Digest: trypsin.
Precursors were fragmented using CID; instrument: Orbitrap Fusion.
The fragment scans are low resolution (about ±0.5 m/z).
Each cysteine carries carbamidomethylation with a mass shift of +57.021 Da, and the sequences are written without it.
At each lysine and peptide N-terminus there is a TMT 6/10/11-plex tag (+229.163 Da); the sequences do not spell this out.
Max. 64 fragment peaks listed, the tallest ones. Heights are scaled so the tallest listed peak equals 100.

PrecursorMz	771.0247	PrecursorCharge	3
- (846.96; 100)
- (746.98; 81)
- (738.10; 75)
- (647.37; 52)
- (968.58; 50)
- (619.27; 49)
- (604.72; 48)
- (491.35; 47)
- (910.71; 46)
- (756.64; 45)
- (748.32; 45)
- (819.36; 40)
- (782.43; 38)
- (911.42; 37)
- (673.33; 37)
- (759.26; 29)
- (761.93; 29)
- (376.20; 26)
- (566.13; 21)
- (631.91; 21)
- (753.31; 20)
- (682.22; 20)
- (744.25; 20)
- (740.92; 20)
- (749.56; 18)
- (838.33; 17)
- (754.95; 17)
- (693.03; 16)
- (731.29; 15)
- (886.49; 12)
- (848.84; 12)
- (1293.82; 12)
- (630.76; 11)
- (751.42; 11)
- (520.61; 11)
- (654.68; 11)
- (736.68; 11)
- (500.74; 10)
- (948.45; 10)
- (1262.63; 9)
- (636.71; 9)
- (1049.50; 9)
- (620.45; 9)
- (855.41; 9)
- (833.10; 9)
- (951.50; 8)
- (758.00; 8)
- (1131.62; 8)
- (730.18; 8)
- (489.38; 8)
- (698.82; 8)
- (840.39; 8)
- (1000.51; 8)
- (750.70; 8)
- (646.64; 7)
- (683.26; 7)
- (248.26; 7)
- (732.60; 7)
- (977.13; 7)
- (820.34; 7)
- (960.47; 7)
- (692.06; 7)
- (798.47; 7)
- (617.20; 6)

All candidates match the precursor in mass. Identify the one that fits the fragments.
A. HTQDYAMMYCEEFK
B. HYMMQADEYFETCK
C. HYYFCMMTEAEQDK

HYYFCMMTEAEQDK, choice C. Tally of matched b and y ions: 3 for A, 3 for B and 22 for C.

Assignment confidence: 99%
Peaks accounted for: y1 376.20 | y2 491.35 | y3 619.27 | y4 748.32 | y5 819.36 | y6 948.45 | y7 1049.50 | y10²⁺ 736.68 | b4 840.39 | b5 1000.51 | b5²⁺ 500.74 | b6²⁺ 566.13 | b7²⁺ 631.91 | b8²⁺ 682.22 | b9²⁺ 746.98 | b10²⁺ 782.43 | b11²⁺ 846.96 | b12²⁺ 910.71 | b13²⁺ 968.58 | y4-NH3 731.29 | y9-H2O²⁺ 647.37 | b8-H2O²⁺ 673.33 | y3 isotope 620.45 | y5 isotope 820.34